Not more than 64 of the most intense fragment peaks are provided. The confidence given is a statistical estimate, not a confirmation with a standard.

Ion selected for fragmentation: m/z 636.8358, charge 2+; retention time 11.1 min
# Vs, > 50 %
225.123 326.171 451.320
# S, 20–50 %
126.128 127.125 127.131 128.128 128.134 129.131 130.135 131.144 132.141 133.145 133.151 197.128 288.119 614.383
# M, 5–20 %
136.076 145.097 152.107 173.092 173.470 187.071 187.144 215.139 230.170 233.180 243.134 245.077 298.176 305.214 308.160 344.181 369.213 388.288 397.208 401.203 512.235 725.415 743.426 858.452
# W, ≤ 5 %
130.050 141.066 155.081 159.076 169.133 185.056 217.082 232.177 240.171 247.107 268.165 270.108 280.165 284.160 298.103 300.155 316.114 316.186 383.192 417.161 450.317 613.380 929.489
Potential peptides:
* (ac)-SLTADEYK(itraq8) | 0.99
Formula: C49[13C]7H89N12[15N]O20
Precursor error: +1.4 ppm
Share of listed intensity explained: 54%
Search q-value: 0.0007
Order not fixed by the main ion series: none
Peak annotations: 130.050 [b(1)], 136.076 [Y immonium], 145.097 [int. TA-28], 155.081 [int. TA-18], 159.076 [int. AD-28], 173.092 [int. TA], 187.071 [int. AD], 215.139 [a(2)], 217.082 [int. DE-28], 225.123 [b(2)-18], 243.134 [b(2)], 245.077 [int. DE], 270.108 [int. TAD-18], 288.119 [int. TAD], 298.103 [int. ADE-18], 305.214 [tag ion], 316.114 [int. ADE], 316.186 [a(3)], 326.171 [b(3)-18], 344.181 [b(3)], 397.208 [b(4)-18], 401.203 [int. LTAD], 417.161 [int. TADE], 451.320 [y(1)], 512.235 [b(5)-18], 614.383 [y(2)], 725.415 [y(3)-18], 743.426 [y(3)], 858.452 [y(4)], 929.489 [y(5)]

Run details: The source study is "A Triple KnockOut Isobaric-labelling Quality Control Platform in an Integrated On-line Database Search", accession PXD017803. The sample material stems from Saccharomyces cerevisiae. Proteolysis: trypsin. Tandem mass spectra were obtained by HCD.